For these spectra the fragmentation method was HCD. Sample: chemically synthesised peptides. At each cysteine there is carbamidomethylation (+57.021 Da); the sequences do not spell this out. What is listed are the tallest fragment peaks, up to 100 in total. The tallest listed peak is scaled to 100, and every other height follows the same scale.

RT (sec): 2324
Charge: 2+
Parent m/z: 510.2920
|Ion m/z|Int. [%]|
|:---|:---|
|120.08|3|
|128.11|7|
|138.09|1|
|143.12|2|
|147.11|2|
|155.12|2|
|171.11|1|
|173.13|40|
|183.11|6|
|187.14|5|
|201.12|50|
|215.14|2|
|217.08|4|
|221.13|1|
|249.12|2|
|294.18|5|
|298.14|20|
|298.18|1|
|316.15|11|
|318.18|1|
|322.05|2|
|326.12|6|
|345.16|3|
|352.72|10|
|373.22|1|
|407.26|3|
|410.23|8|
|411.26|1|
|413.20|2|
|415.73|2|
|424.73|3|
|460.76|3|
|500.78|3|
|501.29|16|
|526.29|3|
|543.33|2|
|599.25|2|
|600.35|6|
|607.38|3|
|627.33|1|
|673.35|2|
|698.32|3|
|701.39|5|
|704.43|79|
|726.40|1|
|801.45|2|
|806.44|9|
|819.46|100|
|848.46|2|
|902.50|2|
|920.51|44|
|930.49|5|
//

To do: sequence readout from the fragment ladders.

The precursor has m/z 510.2920 and charge 2+, which gives a neutral mass of 1018.569 Da.

Reading from the C-terminal end, the y series starts at water plus a proton (19.018):
y1 147.11: +128.09 = K
y2 294.18: +147.07 = F
y3 407.26: +113.08 = L/I
y5 607.38: +200.12 = tentatively L/I + S, or T + V, order unknown
y6 704.43: +97.05 = P
y7 819.46: +115.03 = D
y8 920.51: +101.05 = T
Spacing between the final y ion and MH+: 99.07 = V

b ladder, starting at 1.007 for a proton, read from the N-terminus:
b2 201.12: +200.11 = tentatively L/I + S, or T + V, order unknown
b3 316.15: +115.03 = D
b4 413.20: +97.05 = P
b? 726.40: +313.20 = an unread stretch
From: last b ion; to: whole peptide (MH+ - H2O); difference: 275.17 = tentatively F + K, order unknown

These singly charged ions give only part of the sequence: VTDP{200.12}LFK. Leu and Ile weigh the same, so both are written L.

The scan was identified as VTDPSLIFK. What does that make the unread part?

- SL: calculated 200.116, observed 200.12
Total: 1018.570 Da calculated, 1018.569 Da from the precursor.

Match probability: 0.99
Identified fragments: 120.08 -> Imm-F, 147.11 -> y1, 173.13 -> a2, 183.11 -> b2-H2O, 201.12 -> b2, 217.08 -> internal-TD, 294.18 -> y2, 298.14 -> b3-H2O, 298.18 -> internal-PSL, 316.15 -> b3, 352.72 -> y6^2+, 407.26 -> y3, 410.23 -> y7^2+, 411.26 -> internal-PSLI, 413.20 -> b4, 460.76 -> y8^2+, 501.29 -> parent-H2O^2+, 607.38 -> y5, 704.43 -> y6, 726.40 -> b7, 801.45 -> y7-H2O, 819.46 -> y7, 902.50 -> y8-H2O, 920.51 -> y8